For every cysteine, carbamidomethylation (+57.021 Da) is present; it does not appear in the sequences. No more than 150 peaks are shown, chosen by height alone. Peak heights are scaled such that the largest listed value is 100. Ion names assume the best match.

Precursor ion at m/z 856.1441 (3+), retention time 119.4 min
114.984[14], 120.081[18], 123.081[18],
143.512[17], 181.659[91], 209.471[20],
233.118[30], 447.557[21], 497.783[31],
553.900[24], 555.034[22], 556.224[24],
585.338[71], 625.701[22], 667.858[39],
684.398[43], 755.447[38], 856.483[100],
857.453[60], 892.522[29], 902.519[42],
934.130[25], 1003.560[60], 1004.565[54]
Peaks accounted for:
imm F 120.08
y(5) 585.34
y(6) 684.40
y(7) 755.45
b(9) 892.52
y(8) 902.52
y(9) 1003.56
y(9) 13C 1004.57
Interpretation: IPVASVDPITADATLVTFAVPEALR
Estimated confidence: 90%
Alternative assignments: none found
Modified residues: none
Chemical formula: C117H192N28O36
Calculated mass: 2565.4054 Da
Precursor mass error: +2.0 ppm
Bond coverage: 6 of 24
Source protein: Possible electron transfer protein FdxB (fdxB, P71846)
Residues: 343-367
Protein's organism: Mycobacterium tuberculosis
Stretches of unproven order: I1-I9, T10-V16, P21-R25

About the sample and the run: Species sampled: Mycobacterium tuberculosis H37Rv. Digestion: trypsin. Recorded on Orbitrap Eclipse.